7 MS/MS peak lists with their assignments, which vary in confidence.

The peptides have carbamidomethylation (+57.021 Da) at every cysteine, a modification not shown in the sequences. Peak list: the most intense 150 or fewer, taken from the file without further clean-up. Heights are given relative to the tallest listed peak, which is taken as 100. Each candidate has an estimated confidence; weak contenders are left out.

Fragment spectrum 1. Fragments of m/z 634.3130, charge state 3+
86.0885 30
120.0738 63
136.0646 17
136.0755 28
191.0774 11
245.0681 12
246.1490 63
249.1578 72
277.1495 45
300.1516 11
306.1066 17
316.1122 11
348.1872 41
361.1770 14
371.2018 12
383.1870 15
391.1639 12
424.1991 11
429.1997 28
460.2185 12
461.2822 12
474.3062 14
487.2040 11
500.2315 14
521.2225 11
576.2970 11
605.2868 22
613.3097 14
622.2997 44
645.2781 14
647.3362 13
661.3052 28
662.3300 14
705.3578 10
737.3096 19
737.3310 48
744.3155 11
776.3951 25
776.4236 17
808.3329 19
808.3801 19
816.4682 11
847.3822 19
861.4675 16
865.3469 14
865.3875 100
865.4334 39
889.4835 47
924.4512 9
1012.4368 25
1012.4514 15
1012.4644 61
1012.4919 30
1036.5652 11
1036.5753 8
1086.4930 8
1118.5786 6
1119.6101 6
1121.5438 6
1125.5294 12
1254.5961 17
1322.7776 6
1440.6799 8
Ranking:
1) YLAIADELFGADW(+3.99)ADAR | 0.85
2) anything else | 0.15
Fragment ions: Y immonium at 136.0755, a2 at 249.1578, b2 at 277.1495, b3 at 348.1872, y3 at 361.1770, int(FGAD) at 391.1639, y8-H2O(2+) at 424.1991, int(IADE) at 429.1997, b4 at 461.2822, y5 at 622.2997, b6 at 647.3362, y6 at 737.3310, b7 at 776.3951, y7 at 808.3801, y8-H2O at 847.3822, y8 at 865.3875, b8 at 889.4835, y9 at 1012.4514, y10 at 1125.5294, y11 at 1254.5961, y13 at 1440.6799

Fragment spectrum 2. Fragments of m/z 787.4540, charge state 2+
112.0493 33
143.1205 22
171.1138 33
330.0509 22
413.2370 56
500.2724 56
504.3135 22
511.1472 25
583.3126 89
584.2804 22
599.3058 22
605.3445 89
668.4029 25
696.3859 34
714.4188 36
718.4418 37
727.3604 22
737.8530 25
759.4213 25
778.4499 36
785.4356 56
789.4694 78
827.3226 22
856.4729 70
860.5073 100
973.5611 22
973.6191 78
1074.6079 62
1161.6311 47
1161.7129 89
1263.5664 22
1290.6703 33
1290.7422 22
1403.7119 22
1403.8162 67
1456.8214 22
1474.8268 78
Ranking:
1) (+28.03)-AALESTLAAITESLK(+28.03) | 0.90
Fragment ions: a2 at 143.1205, b2 at 171.1138, b4 at 413.2370, b5 at 500.2724, b6-H2O at 583.3126, y5 at 605.3445, b7-H2O at 696.3859, y6 at 718.4418, parent-H2O(2+) at 778.4499, b8 at 785.4356, y7 at 789.4694, b9 at 856.4729, y8 at 860.5073, y13 at 1403.8162, y14-H2O at 1456.8214, y14 at 1474.8268

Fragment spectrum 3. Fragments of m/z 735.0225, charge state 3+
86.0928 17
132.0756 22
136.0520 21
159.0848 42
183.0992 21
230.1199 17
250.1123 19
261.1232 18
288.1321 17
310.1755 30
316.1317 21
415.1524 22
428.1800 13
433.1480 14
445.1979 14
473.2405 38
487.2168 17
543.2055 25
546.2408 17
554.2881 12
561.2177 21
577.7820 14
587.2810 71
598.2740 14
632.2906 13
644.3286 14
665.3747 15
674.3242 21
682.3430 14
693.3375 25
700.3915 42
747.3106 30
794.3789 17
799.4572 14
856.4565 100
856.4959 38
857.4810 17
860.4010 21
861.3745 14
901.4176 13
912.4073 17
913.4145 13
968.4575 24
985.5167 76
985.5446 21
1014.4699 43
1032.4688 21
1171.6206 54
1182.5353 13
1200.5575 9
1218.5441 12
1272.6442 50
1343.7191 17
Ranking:
1) IDTDTQWATWEGVLNYYK | 0.99
Fragment ions: y2 at 310.1755, b4 at 445.1979, y3 at 473.2405, b5 at 546.2408, y9-NH3(2+) at 577.7820, y4 at 587.2810, y7 at 856.4565, y8-NH3 at 968.4575, y8 at 985.5167, b9-H2O at 1014.4699, b9 at 1032.4688, b10-H2O at 1200.5575, b10 at 1218.5441, y10 at 1272.6442

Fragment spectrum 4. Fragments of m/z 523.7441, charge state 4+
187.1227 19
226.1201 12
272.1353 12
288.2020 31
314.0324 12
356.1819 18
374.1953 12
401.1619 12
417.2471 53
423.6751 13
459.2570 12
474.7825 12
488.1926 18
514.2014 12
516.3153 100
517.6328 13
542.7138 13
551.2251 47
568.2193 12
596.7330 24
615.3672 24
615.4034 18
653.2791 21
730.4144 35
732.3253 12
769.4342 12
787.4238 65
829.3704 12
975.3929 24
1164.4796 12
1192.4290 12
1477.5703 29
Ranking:
1) HVHDENNECGIGDVVEIR | 0.99
Fragment ions: y2 at 288.2020, b3-H2O at 356.1819, b3 at 374.1953, y3 at 417.2471, b7(2+) at 423.6751, b8(2+) at 488.1926, y4 at 516.3153, b9(2+) at 568.2193, b10(2+) at 596.7330, b11(2+) at 653.2791, y6 at 730.4144, y7-H2O at 769.4342, y7 at 787.4238, b15-H2O(2+) at 829.3704, b8 at 975.3929, b10 at 1192.4290, b13 at 1477.5703

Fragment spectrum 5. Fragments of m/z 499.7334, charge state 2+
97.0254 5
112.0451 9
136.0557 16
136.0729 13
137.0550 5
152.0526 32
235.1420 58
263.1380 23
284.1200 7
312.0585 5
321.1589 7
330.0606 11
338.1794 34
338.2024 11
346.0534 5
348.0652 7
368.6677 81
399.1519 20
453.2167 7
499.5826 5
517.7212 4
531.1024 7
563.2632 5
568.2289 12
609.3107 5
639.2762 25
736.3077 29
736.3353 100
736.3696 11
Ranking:
1) YVPADDYR | 0.99
Fragment ions: Y immonium at 136.0729, a2 at 235.1420, b2 at 263.1380, y2-NH3 at 321.1589, y2 at 338.1794, y6(2+) at 368.6677, int(PADD) at 399.1519, y3 at 453.2167, y4 at 568.2289, y5 at 639.2762, y6 at 736.3353

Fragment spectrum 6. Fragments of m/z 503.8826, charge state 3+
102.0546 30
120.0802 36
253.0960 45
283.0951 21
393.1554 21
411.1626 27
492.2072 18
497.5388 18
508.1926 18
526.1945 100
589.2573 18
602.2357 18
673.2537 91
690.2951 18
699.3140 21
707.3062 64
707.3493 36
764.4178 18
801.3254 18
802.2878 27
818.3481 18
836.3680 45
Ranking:
1) HDASDFETNTEDK at M+1 | 0.70
2) anything else | 0.30
Fragment ions: E immonium at 102.0546, F immonium at 120.0802, b2 at 253.0960, b4-H2O at 393.1554, b4 at 411.1626, int(FETN) at 492.2072, parent-H2O(3+) at 497.5388, b5 at 526.1945, y5-NH3 at 589.2573, b6 at 673.2537, y6-NH3 at 690.2951, b7 at 802.2878, y7-H2O at 818.3481, y7 at 836.3680

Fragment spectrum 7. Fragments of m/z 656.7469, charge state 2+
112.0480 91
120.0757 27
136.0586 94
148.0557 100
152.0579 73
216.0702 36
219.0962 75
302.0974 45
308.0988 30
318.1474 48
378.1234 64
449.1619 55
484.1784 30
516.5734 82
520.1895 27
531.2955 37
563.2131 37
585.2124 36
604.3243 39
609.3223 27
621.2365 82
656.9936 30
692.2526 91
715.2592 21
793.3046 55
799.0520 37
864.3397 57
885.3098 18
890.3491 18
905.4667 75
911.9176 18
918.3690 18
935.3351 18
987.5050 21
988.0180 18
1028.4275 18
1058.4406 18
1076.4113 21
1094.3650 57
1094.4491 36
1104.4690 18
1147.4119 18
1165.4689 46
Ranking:
1) DDFANETADDAE | 0.99
Fragment ions: y2 at 219.0962, int(ADD) at 302.0974, b3 at 378.1234, b4 at 449.1619, y5 at 520.1895, b5 at 563.2131, y6 at 621.2365, b6 at 692.2526, b7 at 793.3046, b8 at 864.3397, b11-H2O at 1147.4119

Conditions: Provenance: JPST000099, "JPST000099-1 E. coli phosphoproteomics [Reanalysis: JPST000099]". The sample analysed here came from Escherichia coli. Digestion: trypsin. The spectra were recorded on TripleTOF 5600.